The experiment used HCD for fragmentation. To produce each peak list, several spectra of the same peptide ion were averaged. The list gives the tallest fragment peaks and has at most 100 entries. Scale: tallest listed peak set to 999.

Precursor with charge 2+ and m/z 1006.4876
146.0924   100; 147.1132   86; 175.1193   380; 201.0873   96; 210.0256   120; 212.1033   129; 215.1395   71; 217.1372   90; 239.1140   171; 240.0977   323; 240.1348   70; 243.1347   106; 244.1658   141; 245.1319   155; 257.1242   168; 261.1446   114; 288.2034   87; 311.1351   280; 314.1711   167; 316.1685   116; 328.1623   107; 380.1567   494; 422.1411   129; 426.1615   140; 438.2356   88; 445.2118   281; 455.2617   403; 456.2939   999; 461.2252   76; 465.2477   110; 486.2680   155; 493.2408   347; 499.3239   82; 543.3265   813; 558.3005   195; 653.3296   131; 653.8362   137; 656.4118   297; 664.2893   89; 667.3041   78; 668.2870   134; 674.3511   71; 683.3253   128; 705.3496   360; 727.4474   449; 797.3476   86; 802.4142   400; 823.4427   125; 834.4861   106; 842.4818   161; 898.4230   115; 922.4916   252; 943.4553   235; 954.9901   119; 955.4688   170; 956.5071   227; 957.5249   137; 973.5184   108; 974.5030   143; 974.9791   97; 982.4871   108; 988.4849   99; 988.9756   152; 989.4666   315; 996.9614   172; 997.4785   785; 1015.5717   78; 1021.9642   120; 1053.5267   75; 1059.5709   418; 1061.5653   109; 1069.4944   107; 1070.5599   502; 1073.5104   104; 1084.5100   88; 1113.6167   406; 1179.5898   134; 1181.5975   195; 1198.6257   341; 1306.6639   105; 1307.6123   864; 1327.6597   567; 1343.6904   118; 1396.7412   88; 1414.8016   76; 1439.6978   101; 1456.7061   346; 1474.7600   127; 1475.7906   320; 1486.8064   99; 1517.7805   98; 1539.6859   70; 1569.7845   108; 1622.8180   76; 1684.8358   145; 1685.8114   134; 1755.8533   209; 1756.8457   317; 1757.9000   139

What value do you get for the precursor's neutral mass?
2010.961 Da; that is (m/z − 1.00728) times 2.

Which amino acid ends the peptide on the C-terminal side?
Arginine (R).

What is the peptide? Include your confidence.
QQAS[+27.9949]LEEQNNDALSPAIR (confident)

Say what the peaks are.
| m/z | ion |
|---|---|
| 175.1193 | y1 +R |
| 288.2034 | y2 +I |
| 456.2939 | y4 +PA |
| 543.3265 | y5 +S |
| 656.4118 | y6 +L |
| 727.4474 | y7 +A |
| 842.4818 | y8 +D |
| 1070.5599 | y10 +NN |
| 1198.6257 | y11 +Q |
| 1327.6597 | y12 +E |
| 1456.7061 | y13 +E |
| 1569.7845 | y14 +L |
| 1755.8533 | y16 +AS[+27.9949] |
| 257.1242 | b2 +QQ |
| 328.1623 | b3 +A |
| 1053.5267 | y10-NH3 |
| 1181.5975 | y11-NH3 |
| 239.1140 | b2-H2O |
| 240.0977 | b2-NH3 |
| 311.1351 | b3-NH3 |
| 426.1615 | b4-NH3 |
| 667.3041 | b6-H2O |
| 668.2870 | b6-NH3 |
| 997.4785 | parent-H2O 2+ |
| 215.1395 | internal LE-CO |
| 243.1347 | internal LE |
| 1756.8457 | y16 isotope |

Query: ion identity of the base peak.
mz=456.2939; ion=y4; description=the last 4 residues (PAIR), charge 1+